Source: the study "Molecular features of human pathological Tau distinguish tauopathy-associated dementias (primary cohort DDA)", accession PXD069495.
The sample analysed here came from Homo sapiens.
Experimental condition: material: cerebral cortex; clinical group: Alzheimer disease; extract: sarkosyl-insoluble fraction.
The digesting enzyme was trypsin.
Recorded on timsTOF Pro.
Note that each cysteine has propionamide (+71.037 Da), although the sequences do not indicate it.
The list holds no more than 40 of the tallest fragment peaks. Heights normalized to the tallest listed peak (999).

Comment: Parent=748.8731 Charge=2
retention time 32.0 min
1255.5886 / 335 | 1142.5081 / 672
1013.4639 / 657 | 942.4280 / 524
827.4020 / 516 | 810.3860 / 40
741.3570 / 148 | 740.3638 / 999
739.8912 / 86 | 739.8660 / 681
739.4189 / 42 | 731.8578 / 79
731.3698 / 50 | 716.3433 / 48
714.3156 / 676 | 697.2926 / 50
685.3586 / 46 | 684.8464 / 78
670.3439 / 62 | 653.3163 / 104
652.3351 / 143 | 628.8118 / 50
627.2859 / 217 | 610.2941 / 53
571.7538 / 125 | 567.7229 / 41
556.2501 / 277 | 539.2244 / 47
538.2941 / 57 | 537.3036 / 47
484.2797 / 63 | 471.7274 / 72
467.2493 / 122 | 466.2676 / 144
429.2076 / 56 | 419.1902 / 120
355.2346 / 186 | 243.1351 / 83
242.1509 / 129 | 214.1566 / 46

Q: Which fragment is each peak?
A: 419.1902 is y3 +EDR | 556.2501 is y4 +H | 627.2859 is y5 +A | 714.3156 is y6 +S | 827.4020 is y7 +I | 942.4280 is y8 +D | 1013.4639 is y9 +A | 1142.5081 is y10 +E | 571.7538 is y10++ | 1255.5886 is y11 +L | 684.8464 is y12++ +L | 242.1509 is b2 +QL | 355.2346 is b3 +L | 484.2797 is b4 +E | 670.3439 is b6 +AD | 539.2244 is y4-NH3 | 697.2926 is y6-NH3 | 810.3860 is y7-NH3 | 466.2676 is b4-H2O | 467.2493 is b4-NH3 | 537.3036 is b5-H2O | 538.2941 is b5-NH3 | 652.3351 is b6-H2O | 653.3163 is b6-NH3 | 214.1566 is a2 | 739.8660 is prec-H2O++ | 740.3638 is prec-NH3++ | 243.1351 is internal-LE

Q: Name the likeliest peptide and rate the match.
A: QLLEADISAHEDR - 99%

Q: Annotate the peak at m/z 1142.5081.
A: m/z 1142.5081 corresponds to y10, i.e. the last 10 residues (EADISAHEDR), charge 1+.

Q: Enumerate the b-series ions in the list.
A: b2, b3, b4 and b6.

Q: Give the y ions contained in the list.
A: y3, y4, y5, y6, y7, y8, y9, y10, y11 and y12.